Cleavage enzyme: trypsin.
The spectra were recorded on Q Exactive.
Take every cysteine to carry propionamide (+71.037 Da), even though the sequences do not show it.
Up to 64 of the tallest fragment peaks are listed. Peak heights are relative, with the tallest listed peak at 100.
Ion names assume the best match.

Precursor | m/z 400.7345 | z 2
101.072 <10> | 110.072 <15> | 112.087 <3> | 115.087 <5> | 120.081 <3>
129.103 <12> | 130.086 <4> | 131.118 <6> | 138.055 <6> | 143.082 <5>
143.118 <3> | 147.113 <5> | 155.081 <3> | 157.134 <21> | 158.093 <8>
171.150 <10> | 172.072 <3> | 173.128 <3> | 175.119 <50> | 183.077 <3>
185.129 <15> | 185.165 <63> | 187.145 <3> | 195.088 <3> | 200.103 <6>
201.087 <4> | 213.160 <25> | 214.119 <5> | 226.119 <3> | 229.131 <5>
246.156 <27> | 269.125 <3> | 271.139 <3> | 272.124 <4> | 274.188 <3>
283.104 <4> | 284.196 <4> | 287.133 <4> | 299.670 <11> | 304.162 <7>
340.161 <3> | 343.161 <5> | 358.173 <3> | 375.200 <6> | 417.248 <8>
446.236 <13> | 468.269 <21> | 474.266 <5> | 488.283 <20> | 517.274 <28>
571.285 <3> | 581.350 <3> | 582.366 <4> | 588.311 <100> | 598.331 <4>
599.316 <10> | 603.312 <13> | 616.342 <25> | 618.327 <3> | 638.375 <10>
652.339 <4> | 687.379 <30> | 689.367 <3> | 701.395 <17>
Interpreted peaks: [(175.119, "y1"), (304.162, "y2"), (417.248, "y3"), (488.283, "y4"), (616.342, "y5"), (687.379, "y6"), (185.129, "b2"), (158.093, "y1-NH3"), (287.133, "y2-NH3"), (598.331, "y5-H2O"), (599.316, "y5-NH3"), (299.670, "y5-H2O(2+)"), (157.134, "a2"), (271.139, "internal-AQA"), (101.072, "imm. Q"), (112.087, "imm. R-NH3")]
Sequence: IAQAIER, probability 0.55; else LVAAAAER, probability 0.30
Different peptides fit this precursor.
Measured neutral mass: 799.454 Da